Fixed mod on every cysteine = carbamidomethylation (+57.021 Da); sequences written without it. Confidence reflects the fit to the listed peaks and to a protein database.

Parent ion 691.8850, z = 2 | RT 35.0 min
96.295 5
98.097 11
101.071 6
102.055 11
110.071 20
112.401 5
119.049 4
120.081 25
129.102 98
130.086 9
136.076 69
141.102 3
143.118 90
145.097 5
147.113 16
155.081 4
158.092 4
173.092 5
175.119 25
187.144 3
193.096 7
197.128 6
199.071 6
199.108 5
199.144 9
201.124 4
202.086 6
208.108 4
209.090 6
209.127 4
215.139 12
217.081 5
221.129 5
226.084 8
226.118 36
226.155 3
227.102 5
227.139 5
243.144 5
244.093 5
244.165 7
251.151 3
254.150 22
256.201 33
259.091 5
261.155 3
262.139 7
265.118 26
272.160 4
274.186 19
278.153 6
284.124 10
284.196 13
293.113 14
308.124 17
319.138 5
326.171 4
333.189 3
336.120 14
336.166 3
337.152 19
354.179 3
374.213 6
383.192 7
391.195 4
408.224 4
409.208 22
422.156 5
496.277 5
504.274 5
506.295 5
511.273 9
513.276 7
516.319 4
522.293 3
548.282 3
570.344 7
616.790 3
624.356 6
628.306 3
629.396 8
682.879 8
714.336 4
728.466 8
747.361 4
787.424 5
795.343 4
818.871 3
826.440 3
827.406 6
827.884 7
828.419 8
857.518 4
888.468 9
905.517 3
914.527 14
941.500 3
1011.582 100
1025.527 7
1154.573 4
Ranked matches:
* ENKPGEVILEVR, 0.99
Elemental formula: C60H103N17O20
Monoisotopic mass: 1381.7565 Da
Bonds covered: 9 of 11
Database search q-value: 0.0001
Organism: Escherichia coli
Precursor neutral mass: 1381.755 Da
Fragment annotation: [(102.06, "a1"), (158.09, "y1-NH3"), (175.12, "y1"), (226.08, "b2-H2O"), (244.09, "b2"), (274.19, "y2"), (284.12, "internal PGE"), (354.18, "b3-H2O"), (383.19, "internal PGEV"), (496.28, "internal PGEVI"), (506.30, "y9²⁺"), (516.32, "y4"), (570.34, "y10²⁺"), (629.40, "y5"), (682.88, "precursor-H2O²⁺"), (728.47, "y6"), (857.52, "y7"), (914.53, "y8"), (1011.58, "y9")]

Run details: The analysed material came from Escherichia coli. Proteins were subjected to digestion with trypsin. Acquisition details: instrument Q Exactive, fragmentation HCD.